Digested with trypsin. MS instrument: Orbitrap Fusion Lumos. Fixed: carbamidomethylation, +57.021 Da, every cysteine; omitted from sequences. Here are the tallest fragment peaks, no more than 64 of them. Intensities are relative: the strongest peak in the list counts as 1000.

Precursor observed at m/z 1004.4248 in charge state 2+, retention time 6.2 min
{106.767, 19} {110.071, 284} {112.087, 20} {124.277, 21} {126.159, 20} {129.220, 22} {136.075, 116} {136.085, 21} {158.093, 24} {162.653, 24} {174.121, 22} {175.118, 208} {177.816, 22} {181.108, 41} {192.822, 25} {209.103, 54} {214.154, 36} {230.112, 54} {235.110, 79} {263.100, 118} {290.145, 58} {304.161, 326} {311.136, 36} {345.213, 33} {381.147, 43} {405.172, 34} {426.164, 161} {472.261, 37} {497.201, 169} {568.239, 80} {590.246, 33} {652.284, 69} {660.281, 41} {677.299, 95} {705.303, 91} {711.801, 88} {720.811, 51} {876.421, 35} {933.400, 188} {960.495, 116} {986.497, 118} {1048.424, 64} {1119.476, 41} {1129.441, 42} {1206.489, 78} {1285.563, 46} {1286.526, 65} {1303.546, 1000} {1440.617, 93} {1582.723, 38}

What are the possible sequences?
  DFYAAHPSADAANGSNEDR (99%)

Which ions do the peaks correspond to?
110.071: Imm-H
112.087: Imm-R-NH3
136.075: Imm-Y
158.093: y1-NH3
175.118: y1
181.108: AH-CO internal
209.103: AH internal
235.110: a2
263.100: b2
290.145: y2
311.136: FY internal
426.164: b3
497.201: b4
568.239: b5
652.284: y13²⁺
677.299: a6
705.303: b6
711.801: y14-H2O²⁺
720.811: y14²⁺
933.400: y9
1048.424: y10
1119.476: y11
1206.489: y12
1286.526: y13-NH3
1303.546: y13
1440.617: y14